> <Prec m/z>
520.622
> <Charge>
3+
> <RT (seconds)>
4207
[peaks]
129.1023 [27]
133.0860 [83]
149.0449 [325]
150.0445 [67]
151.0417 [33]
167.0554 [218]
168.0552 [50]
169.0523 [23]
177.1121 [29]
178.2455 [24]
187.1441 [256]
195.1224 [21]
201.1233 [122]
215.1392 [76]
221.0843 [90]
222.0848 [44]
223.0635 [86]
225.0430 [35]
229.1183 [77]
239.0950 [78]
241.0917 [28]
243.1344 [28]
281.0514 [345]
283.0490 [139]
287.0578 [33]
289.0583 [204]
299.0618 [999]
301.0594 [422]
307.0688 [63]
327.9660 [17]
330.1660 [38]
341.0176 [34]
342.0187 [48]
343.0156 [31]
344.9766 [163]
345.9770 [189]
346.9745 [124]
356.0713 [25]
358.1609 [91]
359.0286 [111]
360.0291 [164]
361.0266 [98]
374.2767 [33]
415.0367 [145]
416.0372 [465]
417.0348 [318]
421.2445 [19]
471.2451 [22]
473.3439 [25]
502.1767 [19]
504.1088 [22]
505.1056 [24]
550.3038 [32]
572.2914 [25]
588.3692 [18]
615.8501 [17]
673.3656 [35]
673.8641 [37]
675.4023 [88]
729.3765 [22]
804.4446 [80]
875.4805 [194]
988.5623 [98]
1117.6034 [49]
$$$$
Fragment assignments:
  374.28 y3 +KVK
  473.34 y4 +V
  588.37 y5 +D
  675.40 y6 +S
  804.44 y7 +E
  875.48 y8 +A
  988.56 y9 +I
  1117.60 y10 +E
  615.85 y11²⁺ +L
  673.37 y12²⁺ +D
  215.14 b2 +TL
  330.17 b3 +D
  572.29 b5 +LE
  129.10 y1-H2O
  550.30 y10-H2O²⁺
  187.14 a2
  673.86 y12²⁺ 13C
Suggested sequence: TLDLEIAESDVKVK (very high)
Mods: none
Chemical formula: C68H118N16O25
Calculated monoisotopic mass: 1558.8454 Da
Intensity explained: 16%
Bond coverage: 10 of 13
Observed mass: 1558.844 Da
Residues whose order the peaks leave open: T1-L2, K12-K14

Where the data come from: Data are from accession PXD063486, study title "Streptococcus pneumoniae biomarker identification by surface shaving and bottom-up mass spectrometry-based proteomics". Sample source (organism): Streptococcus pneumoniae. Experimental condition: strain: CCUG 17113; material: intact cells (surface-shaved peptides); medium: Columbia agar with 5% horse blood; time: 18 h (stationary phase); extract: trypsin surface shaving; method: Orbitrap Fusion Lumos, DDA. Proteolysis: trypsin.